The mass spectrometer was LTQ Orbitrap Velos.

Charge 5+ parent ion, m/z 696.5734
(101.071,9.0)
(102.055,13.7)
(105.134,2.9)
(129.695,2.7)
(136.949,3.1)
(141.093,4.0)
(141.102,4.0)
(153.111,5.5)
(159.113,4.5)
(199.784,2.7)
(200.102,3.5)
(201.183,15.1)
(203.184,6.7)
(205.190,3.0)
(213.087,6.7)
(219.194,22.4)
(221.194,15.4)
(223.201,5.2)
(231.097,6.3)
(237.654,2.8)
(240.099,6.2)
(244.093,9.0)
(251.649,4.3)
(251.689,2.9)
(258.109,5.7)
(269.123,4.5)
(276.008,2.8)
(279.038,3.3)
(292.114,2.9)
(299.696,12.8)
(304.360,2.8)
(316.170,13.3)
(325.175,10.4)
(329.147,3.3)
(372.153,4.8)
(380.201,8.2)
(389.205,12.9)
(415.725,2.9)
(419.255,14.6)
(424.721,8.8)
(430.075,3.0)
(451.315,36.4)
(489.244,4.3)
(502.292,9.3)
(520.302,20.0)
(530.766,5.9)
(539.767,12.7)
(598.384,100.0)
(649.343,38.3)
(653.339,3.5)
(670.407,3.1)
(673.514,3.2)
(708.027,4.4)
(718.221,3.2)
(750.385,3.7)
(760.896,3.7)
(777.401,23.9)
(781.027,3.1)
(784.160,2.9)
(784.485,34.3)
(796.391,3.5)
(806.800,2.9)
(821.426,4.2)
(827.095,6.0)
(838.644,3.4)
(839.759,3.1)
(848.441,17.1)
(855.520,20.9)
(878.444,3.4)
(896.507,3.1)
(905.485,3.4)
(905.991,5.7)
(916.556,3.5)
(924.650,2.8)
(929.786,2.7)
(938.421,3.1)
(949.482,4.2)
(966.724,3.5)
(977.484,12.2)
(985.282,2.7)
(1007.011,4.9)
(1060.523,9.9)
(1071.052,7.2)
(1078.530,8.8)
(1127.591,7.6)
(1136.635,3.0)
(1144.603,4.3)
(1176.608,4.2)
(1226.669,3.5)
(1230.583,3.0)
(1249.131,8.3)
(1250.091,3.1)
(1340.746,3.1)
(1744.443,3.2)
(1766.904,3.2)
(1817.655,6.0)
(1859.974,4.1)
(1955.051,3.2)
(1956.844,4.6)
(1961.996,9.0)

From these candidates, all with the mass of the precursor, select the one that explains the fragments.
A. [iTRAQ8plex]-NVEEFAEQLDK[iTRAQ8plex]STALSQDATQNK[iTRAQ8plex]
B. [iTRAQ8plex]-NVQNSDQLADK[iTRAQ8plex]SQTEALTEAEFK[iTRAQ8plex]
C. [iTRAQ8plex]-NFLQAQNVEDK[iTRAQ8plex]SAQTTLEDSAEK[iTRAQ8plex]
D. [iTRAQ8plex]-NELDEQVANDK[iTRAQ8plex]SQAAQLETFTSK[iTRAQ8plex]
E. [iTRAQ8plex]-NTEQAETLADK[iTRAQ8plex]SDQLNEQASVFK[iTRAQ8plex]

The peptide is [iTRAQ8plex]-NTEQAETLADK[iTRAQ8plex]SDQLNEQASVFK[iTRAQ8plex] (E).

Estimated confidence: almost certain
Peak labels: [(101.071, "Q immonium"), (102.055, "E immonium"), (200.102, "QA internal"), (213.087, "TE-H2O internal"), (231.097, "TE internal"), (240.099, "EQ-H2O internal"), (244.093, "DQ internal"), (258.109, "EQ internal"), (299.696, "y2^2"), (329.147, "EQA internal"), (372.153, "NEQ internal"), (419.255, "b1"), (451.315, "y1"), (502.292, "b2-H2O"), (520.302, "b2"), (598.384, "y2"), (649.343, "b3"), (750.385, "DK[iTRAQ8plex]SD internal"), (777.401, "b4"), (784.485, "y4"), (848.441, "b5"), (855.520, "y5"), (905.485, "b11^2"), (905.991, "b11^2 iso1"), (949.482, "a6"), (977.484, "b6"), (1060.523, "b7-H2O"), (1078.530, "b7"), (1144.603, "y15^2"), (1226.669, "y8")]